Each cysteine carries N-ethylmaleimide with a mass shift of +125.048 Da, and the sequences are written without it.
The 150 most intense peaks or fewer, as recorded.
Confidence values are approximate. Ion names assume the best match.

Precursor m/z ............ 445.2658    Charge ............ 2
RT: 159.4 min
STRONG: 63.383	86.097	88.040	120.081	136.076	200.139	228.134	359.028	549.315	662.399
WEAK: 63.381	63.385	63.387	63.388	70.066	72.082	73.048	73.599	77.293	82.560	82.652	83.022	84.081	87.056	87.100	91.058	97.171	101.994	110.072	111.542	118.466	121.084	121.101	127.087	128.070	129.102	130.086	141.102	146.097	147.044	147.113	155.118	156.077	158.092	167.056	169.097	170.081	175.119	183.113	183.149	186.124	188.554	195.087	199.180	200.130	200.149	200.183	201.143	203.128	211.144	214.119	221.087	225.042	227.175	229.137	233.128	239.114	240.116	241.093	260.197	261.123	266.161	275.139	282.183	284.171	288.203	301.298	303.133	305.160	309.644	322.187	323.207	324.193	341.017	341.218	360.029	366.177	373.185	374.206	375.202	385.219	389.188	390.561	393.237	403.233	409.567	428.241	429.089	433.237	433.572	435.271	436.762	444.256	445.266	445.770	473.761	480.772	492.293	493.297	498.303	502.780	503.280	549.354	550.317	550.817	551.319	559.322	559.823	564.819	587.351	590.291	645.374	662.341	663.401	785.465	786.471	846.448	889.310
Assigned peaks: imm(L/I) (86.097); a1 (87.056); imm(L/I) iso1 (87.100); imm(F) (120.081); imm(F) iso1 (121.084); y1-NH3 (158.092); y1 (175.119); internal-LL-CO (199.180); a2 (200.139); a2 iso1 (201.143); internal-LL (227.175); b2 (228.134); b2 iso1 (229.137); y2-NH3 (305.160); y2 (322.187); b3-H2O (323.207); b3-NH3 (324.193); b3 (341.218); internal-GGIF (375.202); y3 (435.271); precursor++ (445.266); precursor++ iso1 (445.770); y4 (492.293); y4 iso1 (493.297); y5 (549.315); y5 iso1 (550.317); y5 iso2 (551.319); y6-NH3 (645.374); y6 (662.399); y6 iso1 (663.401)
Best hit: NLLGGIFR
Est. probability: 0.99
Formula: C41H68N12O10; Calculated mass: 888.5181 Da; Share of listed intensity explained: 50%; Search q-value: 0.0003; Protein's organism: Drosophila melanogaster; Order taken from the database: N1-L2

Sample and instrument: The origin of the sample is Drosophila melanogaster. Sample conditions: strain: S2R+; material: cells; genotype: control knockdown (lacZ dsRNA). Digestion was done with trypsin. The mass spectrometer used was Q Exactive Plus, with HCD as the fragmentation method.